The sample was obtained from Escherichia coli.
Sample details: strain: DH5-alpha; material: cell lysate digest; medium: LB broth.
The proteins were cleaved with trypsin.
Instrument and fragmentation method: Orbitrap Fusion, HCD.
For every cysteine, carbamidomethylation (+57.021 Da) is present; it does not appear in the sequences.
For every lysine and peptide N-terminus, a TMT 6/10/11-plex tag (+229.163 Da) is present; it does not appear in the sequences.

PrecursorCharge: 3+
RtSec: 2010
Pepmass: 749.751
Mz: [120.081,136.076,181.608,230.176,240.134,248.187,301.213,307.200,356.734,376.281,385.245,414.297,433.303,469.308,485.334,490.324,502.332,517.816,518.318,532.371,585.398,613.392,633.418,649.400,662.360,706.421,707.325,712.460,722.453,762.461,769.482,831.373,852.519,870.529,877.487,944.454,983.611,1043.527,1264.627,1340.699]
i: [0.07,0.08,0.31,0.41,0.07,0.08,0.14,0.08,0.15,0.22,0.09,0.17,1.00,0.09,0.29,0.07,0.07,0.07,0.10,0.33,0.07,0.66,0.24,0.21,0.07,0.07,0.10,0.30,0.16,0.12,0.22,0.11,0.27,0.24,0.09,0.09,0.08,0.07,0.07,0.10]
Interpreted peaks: 376.281 -> y1, 433.303 -> y2, 532.371 -> y3, 633.418 -> y4, 762.461 -> y5, 877.487 -> y6, 1264.627 -> y10, 301.213 -> b1, 414.297 -> b2, 485.334 -> b3, 613.392 -> b4, 712.460 -> b5, 769.482 -> b6, 870.529 -> b7, 983.611 -> b8, 852.519 -> b7-H2O, 585.398 -> a4
Best candidate: AIAQVGTISANS[Formyl]DETVGK
Match probability: 45%
Other candidates: AIAQVGTIS[Formyl]ANSDETVGK (45%)
Organism: Escherichia coli
Observed mass: 2246.231 Da